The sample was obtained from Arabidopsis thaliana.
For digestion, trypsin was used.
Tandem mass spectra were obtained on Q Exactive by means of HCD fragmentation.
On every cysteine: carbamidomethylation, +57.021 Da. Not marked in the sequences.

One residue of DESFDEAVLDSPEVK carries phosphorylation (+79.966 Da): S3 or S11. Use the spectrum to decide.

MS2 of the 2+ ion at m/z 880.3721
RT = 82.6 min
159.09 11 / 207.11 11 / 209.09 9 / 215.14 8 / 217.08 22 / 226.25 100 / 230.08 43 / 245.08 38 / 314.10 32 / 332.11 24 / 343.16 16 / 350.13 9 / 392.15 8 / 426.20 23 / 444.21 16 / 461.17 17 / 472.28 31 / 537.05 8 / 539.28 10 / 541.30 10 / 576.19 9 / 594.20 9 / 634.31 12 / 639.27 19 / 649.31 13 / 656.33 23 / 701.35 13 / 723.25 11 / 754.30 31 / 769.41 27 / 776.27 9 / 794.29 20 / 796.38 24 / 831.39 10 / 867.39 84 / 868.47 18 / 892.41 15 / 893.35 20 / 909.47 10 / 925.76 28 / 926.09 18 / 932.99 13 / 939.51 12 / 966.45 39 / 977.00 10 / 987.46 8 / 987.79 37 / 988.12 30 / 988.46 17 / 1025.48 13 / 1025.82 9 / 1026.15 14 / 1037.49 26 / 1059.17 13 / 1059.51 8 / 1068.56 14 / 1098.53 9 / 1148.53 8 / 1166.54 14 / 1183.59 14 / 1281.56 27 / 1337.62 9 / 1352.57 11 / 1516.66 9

The site turns out to be S11: DESFDEAVLDS[+79.9663]PEVK. For y6 at 754.30, y7 at 867.39 and y8 at 966.45, S11 gives a match and placement on S3 gives none.

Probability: 99%
Interpreted peaks: 217.08 a2, 245.08 b2, 314.10 b3-H2O, 332.11 b3, 350.13 int. SFD, 392.15 int. FDE, 461.17 b4-H2O, 472.28 y4, 541.30 y5-H3PO4, 576.19 b5-H2O, 594.20 b5, 639.27 y5, 656.33 y6-H3PO4, 723.25 b6, 754.30 y6, 769.41 y7-H3PO4, 776.27 b7-H2O, 794.29 b7, 867.39 y7, 893.35 b8, 939.51 y9-H3PO4, 966.45 y8, 1037.49 y9, 1068.56 y10-H3PO4, 1148.53 y10-H2O, 1166.54 y10, 1183.59 y11-H3PO4, 1281.56 y11